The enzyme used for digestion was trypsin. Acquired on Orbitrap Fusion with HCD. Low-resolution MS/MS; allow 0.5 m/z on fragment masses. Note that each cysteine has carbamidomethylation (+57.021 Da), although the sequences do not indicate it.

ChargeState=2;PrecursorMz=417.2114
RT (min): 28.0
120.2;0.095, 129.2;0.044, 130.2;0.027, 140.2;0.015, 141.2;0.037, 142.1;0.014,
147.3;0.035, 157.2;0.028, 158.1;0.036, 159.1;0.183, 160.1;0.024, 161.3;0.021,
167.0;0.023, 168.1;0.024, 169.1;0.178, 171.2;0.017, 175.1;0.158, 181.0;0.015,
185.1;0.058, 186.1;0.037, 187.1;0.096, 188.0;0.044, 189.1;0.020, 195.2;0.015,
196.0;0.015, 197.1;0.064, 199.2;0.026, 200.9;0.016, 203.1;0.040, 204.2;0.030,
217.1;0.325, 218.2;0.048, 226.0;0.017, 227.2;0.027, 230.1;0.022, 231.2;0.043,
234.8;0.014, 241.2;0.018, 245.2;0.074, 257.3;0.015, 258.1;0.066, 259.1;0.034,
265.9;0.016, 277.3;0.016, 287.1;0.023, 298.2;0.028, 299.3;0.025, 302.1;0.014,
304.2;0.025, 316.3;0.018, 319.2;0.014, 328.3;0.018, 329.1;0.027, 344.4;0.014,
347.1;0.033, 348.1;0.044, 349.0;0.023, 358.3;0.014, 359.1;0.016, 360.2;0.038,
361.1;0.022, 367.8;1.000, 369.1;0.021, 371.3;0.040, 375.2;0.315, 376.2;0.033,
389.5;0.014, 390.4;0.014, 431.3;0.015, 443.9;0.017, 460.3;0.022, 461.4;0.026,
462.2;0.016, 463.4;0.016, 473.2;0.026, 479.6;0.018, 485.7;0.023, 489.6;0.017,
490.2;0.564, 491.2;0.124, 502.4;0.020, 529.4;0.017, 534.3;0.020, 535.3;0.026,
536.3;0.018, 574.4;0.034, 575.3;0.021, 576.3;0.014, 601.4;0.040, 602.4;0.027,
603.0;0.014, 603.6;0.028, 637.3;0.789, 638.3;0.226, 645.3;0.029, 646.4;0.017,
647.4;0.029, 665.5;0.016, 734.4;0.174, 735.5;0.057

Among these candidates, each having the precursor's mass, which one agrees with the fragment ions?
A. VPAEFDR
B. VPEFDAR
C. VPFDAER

Answer: C

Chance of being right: 99%
Interpreted peaks: 120.2 immonium F | 158.1 y1-NH3 | 169.1 a2 | 175.1 y1 | 197.1 b2 | 287.1 y2-NH3 | 304.2 y2 | 367.8 y6^2 | 375.2 y3 | 376.2 y3 isotope | 473.2 y4-NH3 | 490.2 y4 | 491.2 y4 isotope | 637.3 y5 | 638.3 y5 isotope | 734.4 y6 | 735.5 y6 isotope